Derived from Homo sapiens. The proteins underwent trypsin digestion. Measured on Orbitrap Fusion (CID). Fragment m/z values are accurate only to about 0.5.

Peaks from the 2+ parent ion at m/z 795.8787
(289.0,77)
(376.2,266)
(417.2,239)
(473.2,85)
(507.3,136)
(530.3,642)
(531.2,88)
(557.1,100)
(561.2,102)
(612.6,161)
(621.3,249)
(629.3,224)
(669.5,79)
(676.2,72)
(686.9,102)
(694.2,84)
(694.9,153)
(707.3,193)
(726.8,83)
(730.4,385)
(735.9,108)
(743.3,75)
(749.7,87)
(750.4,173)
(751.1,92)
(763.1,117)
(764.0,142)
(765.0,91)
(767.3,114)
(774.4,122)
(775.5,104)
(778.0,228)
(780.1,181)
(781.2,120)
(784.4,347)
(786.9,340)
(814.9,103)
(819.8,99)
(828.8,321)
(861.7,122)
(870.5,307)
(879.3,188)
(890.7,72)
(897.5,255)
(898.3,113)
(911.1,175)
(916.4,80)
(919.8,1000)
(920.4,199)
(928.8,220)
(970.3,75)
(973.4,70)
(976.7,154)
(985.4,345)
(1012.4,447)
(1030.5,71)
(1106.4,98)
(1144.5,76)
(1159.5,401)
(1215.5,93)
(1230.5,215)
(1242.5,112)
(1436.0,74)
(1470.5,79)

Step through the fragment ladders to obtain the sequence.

Precursor m/z 795.8787, charge 2+, neutral mass 1589.743 Da.

y ladder, read from the C-terminal end, beginning with water plus a proton (19.018):
y1 376.2: +357.2 = K(+229.16)
y2 507.3: +131.1 = M
y3 621.3: +114.0 = N
y4 750.4: +129.1 = E
y5 897.5: +147.1 = F
y6 1012.4: +114.9 = D
y7 1159.5: +147.1 = F
y8 1230.5: +71.0 = A
Subtracting the last y ion from MH+: 360.3 = residues left unassigned

From a start of one proton (1.007), the b ions read from the N-terminal end:
b? 694.2: +693.2 = residues left unassigned
b? 970.3: +276.1 = a gap, perhaps E + F, or E + M(+15.99), or L/I + Y
b? 1215.5: +245.2 = a gap, perhaps M + N
Step from the final b ion to the whole peptide (MH+ - H2O): 357.2 = K(+229.16)

From these steps alone: <gap 360.3>AFDFENMK[+229.1629].

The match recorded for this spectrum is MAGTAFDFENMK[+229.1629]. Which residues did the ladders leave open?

MAGT weighs 360.147, for the gap of 360.3.
Peptide mass: 1589.742 Da (calculated).

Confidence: confident
Interpreted peaks:
y1 376.2
y2 507.3
b6-H2O 561.2
y3 621.3
b7-H2O 676.2
b7 694.2
y10^2 694.9
y11^2 730.4
y4 750.4
parent-H2O^2 786.9
y5 897.5
y5+i 898.3
b9 970.3
y6 1012.4
y7 1159.5
b11 1215.5
y8 1230.5